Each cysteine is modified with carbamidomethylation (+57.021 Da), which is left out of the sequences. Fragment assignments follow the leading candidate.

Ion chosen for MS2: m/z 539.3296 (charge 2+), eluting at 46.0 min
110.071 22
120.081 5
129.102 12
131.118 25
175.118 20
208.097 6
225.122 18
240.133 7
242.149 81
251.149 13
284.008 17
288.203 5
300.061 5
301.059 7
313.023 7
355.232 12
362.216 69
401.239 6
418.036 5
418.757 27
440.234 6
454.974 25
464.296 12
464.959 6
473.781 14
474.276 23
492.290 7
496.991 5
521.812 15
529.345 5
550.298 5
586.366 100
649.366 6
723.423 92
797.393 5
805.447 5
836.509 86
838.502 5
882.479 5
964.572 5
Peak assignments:
y_1: 175.118
y_2: 288.203
y_4: 529.345
y_5: 586.366
y_6: 723.423
y_6++: 362.216
y_7: 836.509
y_7++: 418.757
y_8: 964.572
b_2: 242.149
b_3: 355.232
b_4: 492.290
b_2-NH3: 225.122
b_4-H2O: 474.276
a_4: 464.296
int. LH: 251.149
H immonium: 110.071
Plausible peptides: {"LQLHGLQLR": "confident"}
PTMs: none | Formula: C48H84N16O12 | Monoisotopic mass: 1076.6455 Da | Taxon: Homo sapiens | Residues whose order the peaks leave open: L6-Q7

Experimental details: The sample was taken from Homo sapiens. Fragmentation type: HCD.